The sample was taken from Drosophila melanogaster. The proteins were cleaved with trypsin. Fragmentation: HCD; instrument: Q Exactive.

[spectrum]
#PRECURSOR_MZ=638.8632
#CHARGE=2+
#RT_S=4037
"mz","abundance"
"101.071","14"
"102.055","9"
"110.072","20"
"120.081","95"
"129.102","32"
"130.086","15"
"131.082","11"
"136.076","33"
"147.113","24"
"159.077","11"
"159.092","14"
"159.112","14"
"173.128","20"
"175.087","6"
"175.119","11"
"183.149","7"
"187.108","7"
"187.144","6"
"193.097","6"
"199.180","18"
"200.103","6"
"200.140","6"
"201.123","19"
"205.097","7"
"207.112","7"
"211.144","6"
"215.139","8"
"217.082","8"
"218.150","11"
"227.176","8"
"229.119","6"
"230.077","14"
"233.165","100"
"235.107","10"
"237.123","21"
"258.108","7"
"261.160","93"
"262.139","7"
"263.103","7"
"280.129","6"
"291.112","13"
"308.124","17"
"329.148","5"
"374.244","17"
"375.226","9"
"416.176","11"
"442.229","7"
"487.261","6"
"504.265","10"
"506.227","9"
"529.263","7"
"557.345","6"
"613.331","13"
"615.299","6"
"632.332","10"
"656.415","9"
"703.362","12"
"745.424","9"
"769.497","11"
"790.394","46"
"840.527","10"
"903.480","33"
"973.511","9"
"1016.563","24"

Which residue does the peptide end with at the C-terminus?
That is lysine (K).

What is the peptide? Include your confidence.
LFLLSAQELDK - 99%

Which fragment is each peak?
147.113 y1, 262.139 y2, 375.226 y3, 504.265 y4, 703.362 y6, 790.394 y7, 903.480 y8, 1016.563 y9, 261.160 b2, 374.244 b3, 129.102 y1-H2O, 130.086 y1-NH3, 615.299 y5-NH3, 233.165 a2, 131.082 internal SA-CO, 159.077 internal SA, 173.128 internal LS-CO, 199.180 internal LL-CO, 200.103 internal AQ, 201.123 internal LS, 227.176 internal LL, 229.119 internal LD, 258.108 internal QE, 329.148 internal AQE, 416.176 internal SAQE, 442.229 internal AQEL, 101.071 Q immonium, 102.055 E immonium, 120.081 F immonium

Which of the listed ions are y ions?
y1, y2, y3, y4, y6, y7, y8 and y9.

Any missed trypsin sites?
The peptide contains none.

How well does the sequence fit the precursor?
The m/z calculates to 638.8610, so the error is +3.4 ppm.